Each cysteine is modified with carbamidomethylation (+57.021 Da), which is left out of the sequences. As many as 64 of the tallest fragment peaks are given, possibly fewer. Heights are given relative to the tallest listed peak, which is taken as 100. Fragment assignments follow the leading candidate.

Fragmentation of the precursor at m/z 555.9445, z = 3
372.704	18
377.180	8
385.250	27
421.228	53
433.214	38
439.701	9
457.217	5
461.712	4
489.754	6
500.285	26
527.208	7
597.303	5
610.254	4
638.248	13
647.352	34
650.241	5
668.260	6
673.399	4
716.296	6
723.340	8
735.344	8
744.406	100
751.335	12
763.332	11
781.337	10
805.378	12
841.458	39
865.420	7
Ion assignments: no ion series assigned
Match: no confident match

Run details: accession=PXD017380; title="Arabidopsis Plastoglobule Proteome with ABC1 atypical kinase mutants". The biological material was derived from Arabidopsis thaliana. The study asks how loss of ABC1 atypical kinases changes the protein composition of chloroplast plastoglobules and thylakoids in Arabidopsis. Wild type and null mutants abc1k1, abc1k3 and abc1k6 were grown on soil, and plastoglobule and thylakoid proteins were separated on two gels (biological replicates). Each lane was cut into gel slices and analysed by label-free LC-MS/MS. Experimental condition: strain: Col-0; time: 2.5 weeks growth; medium: soil, 16 hour photoperiod. Cleaved with trypsin. The instrument was Q Exactive.